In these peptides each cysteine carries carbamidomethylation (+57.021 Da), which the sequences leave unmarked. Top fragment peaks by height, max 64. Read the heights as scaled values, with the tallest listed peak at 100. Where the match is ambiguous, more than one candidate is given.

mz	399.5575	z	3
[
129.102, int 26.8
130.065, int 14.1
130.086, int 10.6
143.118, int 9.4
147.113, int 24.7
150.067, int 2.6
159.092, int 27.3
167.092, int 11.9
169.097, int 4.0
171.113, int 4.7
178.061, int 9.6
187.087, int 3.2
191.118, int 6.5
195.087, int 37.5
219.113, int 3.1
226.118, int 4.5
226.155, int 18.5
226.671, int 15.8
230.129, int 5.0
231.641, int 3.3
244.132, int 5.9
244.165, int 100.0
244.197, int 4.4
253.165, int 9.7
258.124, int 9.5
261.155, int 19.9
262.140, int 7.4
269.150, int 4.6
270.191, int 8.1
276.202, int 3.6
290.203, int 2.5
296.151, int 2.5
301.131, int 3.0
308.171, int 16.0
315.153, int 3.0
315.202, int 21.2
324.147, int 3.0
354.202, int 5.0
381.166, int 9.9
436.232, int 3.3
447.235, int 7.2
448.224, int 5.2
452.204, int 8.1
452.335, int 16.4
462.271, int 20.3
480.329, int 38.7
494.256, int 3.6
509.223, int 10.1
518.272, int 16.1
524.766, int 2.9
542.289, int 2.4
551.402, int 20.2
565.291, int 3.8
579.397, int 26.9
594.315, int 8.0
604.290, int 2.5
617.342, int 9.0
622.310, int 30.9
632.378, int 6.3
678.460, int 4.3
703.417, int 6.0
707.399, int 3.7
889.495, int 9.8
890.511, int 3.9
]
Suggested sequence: IGHWAGIFAPK
Conf.: confident
Close rivals: none
Modifications: none
Formula: C59H85N15O12
Calculated monoisotopic mass: 1195.6502 Da
Matched intensity: 61%
Bond coverage: 10 of 10
Neutral mass: 1195.651 Da
Order not shown by the fragments: none
Peaks accounted for:
m/z 129.10: y1-H2O
m/z 130.09: y1-NH3
m/z 143.12: a2
m/z 147.11: y1
m/z 159.09: imm. W
m/z 167.09: internal-GH-CO
m/z 169.10: internal-AP
m/z 171.11: b2
m/z 191.12: internal-FA-CO
m/z 195.09: internal-GH
m/z 219.11: internal-FA
m/z 226.16: y2-H2O
m/z 230.13: internal-WA-CO
m/z 231.64: y4++
m/z 244.17: y2
m/z 258.12: internal-WA
m/z 296.15: internal-HW-CO
m/z 308.17: b3
m/z 315.20: y3
m/z 324.15: internal-HW
m/z 381.17: internal-GHW
m/z 452.20: internal-GHWA
m/z 462.27: y4
m/z 494.26: b4
m/z 542.29: y10++
m/z 565.29: b5
m/z 594.32: a6
m/z 604.29: b6-H2O
m/z 622.31: b6
m/z 632.38: y6
m/z 703.42: y7
m/z 889.50: y8
Apparently also in the isolation window: LRPIVVAWNK (3+), giving y2 261.16, b2 270.19, y3 447.24, b4 480.33, y4 518.27, b5 579.40, y5 617.34

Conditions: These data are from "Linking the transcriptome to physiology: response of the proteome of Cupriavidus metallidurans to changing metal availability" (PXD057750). Taxonomy: Cupriavidus metallidurans CH34. Sample conditions: medium: Tris-buffered mineral salt medium with sodium gluconate. Protease used: trypsin. Run on Orbitrap Exploris 480, fragmented with HCD.